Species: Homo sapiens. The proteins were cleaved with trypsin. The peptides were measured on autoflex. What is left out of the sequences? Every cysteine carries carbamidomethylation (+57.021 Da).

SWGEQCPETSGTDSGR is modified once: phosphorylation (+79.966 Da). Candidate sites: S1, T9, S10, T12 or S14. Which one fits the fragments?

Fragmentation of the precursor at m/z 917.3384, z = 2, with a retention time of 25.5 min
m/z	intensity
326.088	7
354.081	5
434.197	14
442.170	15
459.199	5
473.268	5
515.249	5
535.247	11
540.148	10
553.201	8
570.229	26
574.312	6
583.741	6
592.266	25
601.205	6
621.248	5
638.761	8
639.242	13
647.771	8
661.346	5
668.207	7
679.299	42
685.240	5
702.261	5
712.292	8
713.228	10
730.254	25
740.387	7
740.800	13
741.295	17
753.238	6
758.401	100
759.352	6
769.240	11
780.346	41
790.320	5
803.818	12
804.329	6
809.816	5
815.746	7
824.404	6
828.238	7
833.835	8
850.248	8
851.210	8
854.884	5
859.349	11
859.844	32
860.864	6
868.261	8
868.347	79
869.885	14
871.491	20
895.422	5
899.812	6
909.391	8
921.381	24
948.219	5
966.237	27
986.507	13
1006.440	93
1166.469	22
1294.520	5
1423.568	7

For y8 at 780.346, y10 at 1006.440 and y11 at 1166.469, S1 gives a match and placement on T9 gives none. S1 fits y7 at 679.299, y8 at 780.346 and y10 at 1006.440; the alternative, S10, fails to. It is S1, and not T12, that fits y7 at 679.299, y8 at 780.346 and y10 at 1006.440. Assigned site S1: S[Phospho]WGEQCPETSGTDSGR.

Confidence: 99%
Fragment assignments: {"1006.440": "y10", "868.347": "parent-98^2+", "679.299": "y7", "780.346": "y8", "570.229": "b5-98", "592.266": "y6", "730.254": "b6-98", "1166.469": "y11", "741.295": "y14^2+ isotope", "442.170": "b4-98", "434.197": "y4", "740.800": "y14^2+", "535.247": "y5", "540.148": "b4", "647.771": "y12^2+", "712.292": "y13^2+", "909.391": "y9", "638.761": "y12-18^2+", "833.835": "y15^2+", "668.207": "b5", "828.238": "b6", "1423.568": "y13", "326.088": "a2", "583.741": "y11^2+", "1294.520": "y12", "354.081": "b2"}